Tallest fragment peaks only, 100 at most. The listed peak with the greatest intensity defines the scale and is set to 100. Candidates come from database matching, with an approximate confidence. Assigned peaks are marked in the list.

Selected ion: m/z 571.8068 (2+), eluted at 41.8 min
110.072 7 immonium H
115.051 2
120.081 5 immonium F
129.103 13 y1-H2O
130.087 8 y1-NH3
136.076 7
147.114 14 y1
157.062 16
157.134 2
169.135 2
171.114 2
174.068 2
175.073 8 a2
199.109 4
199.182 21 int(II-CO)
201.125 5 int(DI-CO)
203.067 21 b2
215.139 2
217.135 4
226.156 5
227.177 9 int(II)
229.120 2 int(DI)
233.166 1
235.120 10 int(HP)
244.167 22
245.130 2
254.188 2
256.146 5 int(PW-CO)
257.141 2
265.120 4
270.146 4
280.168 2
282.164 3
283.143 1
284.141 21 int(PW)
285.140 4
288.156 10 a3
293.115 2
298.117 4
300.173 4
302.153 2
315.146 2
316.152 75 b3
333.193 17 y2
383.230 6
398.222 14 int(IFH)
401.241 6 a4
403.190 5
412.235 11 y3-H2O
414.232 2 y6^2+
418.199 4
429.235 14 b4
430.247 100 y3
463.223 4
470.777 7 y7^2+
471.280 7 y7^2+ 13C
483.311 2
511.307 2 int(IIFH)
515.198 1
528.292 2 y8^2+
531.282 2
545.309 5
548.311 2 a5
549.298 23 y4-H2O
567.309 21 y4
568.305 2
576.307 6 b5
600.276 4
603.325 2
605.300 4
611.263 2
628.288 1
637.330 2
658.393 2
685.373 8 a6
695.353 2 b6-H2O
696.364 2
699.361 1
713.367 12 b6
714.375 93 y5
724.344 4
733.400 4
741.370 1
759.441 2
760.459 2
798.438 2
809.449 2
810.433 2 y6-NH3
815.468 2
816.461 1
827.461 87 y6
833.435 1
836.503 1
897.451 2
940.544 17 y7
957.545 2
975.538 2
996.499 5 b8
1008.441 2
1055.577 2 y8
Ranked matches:
1. SDIIFHPWK: near certain
Modifications: none; Elemental formula: C56H79N13O13; Theoretical neutral mass: 1141.5920 Da; Mass error: +6.1 ppm; Cleavages seen: 8 of 8; Source protein: Protein Aster-B (GRAMD1B, Q3KR37); Taxon: Homo sapiens; Precursor neutral mass: 1141.599 Da; Order not fixed by the main ion series: none

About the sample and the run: Sample organism: Homo sapiens. Ions fragmented via HCD.